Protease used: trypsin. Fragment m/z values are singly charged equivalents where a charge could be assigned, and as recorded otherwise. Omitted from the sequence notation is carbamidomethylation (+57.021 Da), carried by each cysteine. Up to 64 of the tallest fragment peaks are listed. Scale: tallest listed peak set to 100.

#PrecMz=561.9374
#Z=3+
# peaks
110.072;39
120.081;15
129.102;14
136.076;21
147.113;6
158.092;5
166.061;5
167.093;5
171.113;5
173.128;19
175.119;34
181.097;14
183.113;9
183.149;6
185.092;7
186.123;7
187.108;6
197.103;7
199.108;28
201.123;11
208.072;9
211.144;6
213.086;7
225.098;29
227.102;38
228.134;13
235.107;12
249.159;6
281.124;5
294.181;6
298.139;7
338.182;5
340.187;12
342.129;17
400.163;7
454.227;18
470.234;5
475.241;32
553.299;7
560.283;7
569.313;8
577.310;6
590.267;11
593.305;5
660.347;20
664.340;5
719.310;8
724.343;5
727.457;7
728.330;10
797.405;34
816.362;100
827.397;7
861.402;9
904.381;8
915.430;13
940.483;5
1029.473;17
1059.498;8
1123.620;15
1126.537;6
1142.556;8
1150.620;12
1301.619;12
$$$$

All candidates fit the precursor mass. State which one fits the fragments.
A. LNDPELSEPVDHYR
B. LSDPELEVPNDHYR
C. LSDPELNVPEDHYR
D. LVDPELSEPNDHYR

C, sequence LSDPELNVPEDHYR. Tally of matched b and y ions: 6 for A, 7 for B, 10 for C and 4 for D.

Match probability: 99%
Fragment ions: {"immonium H": 110.07, "immonium Y": 136.08, "y1-NH3": 158.09, "a2": 173.13, "y1": 175.12, "b2-H2O": 183.11, "internal-DP-CO": 185.09, "internal-PE-CO": 199.11, "b2": 201.12, "internal-DP": 213.09, "internal-PE": 227.10, "internal-LN": 228.13, "b3-H2O": 298.14, "y2": 338.18, "internal-PEL": 340.19, "internal-DPE": 342.13, "internal-PELN": 454.23, "y3": 475.24, "internal-PELNV": 553.30, "y4": 590.27, "y5": 719.31, "y6": 816.36, "y7": 915.43, "y8": 1029.47, "y9": 1142.56}